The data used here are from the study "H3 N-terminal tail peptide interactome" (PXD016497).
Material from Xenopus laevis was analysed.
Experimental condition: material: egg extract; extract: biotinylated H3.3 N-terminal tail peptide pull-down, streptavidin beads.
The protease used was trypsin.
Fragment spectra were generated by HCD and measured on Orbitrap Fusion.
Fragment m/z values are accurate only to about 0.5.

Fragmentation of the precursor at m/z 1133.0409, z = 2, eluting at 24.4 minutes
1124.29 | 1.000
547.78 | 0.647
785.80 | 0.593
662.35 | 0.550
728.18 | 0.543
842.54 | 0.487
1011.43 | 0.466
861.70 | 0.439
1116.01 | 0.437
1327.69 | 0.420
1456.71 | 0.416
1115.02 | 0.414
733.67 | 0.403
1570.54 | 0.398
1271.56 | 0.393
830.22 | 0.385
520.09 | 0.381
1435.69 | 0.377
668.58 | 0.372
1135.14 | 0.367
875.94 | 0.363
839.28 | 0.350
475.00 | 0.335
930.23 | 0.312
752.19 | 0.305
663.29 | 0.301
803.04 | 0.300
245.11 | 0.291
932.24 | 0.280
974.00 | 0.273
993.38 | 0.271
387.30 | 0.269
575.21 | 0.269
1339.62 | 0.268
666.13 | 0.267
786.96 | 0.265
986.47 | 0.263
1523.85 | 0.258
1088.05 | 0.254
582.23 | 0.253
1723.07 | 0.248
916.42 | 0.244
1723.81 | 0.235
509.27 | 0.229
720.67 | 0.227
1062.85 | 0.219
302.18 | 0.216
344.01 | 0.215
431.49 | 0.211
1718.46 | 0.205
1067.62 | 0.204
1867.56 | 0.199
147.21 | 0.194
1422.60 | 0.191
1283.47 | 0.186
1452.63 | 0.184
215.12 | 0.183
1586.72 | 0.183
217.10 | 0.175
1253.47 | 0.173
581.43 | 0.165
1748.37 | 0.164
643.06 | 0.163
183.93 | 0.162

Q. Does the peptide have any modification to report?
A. None.

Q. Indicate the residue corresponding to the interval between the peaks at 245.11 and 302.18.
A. The observed gap, 57.07, agrees with the residue mass of glycine (G), 57.02.

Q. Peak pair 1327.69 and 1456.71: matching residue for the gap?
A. Measured gap 129.02 versus residue mass 129.04: a match to glutamate (E).

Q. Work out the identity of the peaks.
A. {"147.21": "y1 +K", "581.43": "y5", "1327.69": "y13", "1456.71": "y14 +E", "861.70": "y16(2+) +HE", "1011.43": "y19(2+) +GIK", "245.11": "b2 +LM", "302.18": "b3 +G", "1067.62": "b9", "986.47": "b19(2+)", "662.35": "b6-18", "1452.63": "b14-18", "217.10": "a2", "387.30": "a4", "1124.29": "p-18(2+)", "663.29": "b6-18 iso1"}

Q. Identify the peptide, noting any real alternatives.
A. LMGIKHEEEAGTSSVDAESFK
Reliability: 0.99
Close rivals: none

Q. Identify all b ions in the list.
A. b2, b3, b9 and b19.

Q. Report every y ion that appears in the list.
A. y1, y5, y13, y14, y16 and y19.

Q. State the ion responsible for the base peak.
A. It is p-18(2+) at m/z 1124.29: the whole peptide after loss of water.